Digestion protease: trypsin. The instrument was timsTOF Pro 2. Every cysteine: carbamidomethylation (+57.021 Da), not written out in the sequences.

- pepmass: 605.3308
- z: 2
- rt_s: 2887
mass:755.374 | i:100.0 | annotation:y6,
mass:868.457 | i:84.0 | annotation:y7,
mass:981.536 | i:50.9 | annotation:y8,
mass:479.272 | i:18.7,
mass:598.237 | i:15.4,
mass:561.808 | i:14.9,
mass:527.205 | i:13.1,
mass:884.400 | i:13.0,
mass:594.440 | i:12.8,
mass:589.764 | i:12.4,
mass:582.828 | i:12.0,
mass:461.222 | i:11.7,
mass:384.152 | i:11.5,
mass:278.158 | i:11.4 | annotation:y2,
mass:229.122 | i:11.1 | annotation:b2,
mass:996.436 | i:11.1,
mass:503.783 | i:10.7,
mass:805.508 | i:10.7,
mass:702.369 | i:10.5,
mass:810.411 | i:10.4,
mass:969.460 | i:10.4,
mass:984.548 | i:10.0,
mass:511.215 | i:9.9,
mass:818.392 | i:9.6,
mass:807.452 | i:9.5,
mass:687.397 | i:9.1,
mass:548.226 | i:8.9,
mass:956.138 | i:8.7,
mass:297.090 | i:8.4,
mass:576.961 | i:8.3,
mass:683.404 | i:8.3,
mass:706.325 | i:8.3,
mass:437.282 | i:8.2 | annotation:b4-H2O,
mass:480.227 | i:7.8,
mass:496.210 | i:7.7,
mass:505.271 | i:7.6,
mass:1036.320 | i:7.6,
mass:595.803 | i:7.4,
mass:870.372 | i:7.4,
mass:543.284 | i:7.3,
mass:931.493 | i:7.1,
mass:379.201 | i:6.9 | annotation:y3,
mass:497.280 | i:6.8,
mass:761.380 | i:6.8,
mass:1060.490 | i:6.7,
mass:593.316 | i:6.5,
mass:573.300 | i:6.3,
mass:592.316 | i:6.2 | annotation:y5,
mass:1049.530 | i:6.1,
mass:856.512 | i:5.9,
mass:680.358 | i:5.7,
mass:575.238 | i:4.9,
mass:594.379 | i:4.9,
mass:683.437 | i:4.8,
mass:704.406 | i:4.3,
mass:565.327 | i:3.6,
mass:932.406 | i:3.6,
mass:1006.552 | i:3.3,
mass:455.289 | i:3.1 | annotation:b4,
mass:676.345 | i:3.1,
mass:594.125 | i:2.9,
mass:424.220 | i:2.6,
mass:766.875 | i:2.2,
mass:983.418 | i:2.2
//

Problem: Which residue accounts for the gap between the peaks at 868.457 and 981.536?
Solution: Spacing 113.079 -> leucine or isoleucine (L/I), residue mass 113.084.

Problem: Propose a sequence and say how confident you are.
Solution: EVILYNVTMK
Match probability: 99%

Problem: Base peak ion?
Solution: The annotation at m/z 755.374 is y6, which stands for the last 6 residues (YNVTMK), charge 1+.